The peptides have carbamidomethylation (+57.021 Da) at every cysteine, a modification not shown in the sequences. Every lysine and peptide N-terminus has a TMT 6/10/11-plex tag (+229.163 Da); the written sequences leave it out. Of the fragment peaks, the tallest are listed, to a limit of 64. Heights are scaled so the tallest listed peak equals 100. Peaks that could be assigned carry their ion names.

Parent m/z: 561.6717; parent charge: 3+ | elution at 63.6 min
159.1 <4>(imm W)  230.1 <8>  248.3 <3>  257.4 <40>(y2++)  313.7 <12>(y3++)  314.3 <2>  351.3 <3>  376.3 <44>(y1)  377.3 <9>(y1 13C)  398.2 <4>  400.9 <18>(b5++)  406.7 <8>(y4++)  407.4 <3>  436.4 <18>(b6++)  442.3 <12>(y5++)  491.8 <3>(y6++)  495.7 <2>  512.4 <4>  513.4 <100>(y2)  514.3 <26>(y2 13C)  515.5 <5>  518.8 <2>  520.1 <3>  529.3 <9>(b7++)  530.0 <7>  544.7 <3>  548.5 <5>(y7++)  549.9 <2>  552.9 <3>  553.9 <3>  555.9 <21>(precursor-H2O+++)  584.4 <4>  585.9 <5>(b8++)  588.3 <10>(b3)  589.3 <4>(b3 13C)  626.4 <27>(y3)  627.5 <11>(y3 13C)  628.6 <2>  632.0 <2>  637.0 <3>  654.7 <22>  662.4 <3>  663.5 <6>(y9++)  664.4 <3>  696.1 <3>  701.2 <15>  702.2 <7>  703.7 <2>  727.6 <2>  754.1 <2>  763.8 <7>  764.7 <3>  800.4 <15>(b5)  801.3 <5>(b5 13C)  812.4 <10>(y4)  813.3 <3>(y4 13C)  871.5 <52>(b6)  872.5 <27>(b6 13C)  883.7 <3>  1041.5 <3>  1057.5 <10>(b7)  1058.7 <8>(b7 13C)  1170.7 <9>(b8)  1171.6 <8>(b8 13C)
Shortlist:
1) QTELVAWLHK - almost certain, 99%
Monoisotopic mass: 1681.9921 Da; Precursor mass error: +0.7 ppm; Source protein: E3 ubiquitin-protein ligase RNF213 (Rnf213, E9Q555); Protein positions: 1387-1396; Measured neutral mass: 1681.993 Da; Order not fixed by the main ion series: T2-E3

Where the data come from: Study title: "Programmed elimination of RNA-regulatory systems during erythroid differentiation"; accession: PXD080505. Species listed for the study: Homo sapiens and Mus musculus. Experimental condition: material: sorted blood reticulocytes; method: TMT multiplexed, SPS-MS3 with FAIMS; fraction: BPRP fraction 03. Cleaved with trypsin. The method of fragmentation was CID. The fragment scans are low resolution (about ±0.5 m/z).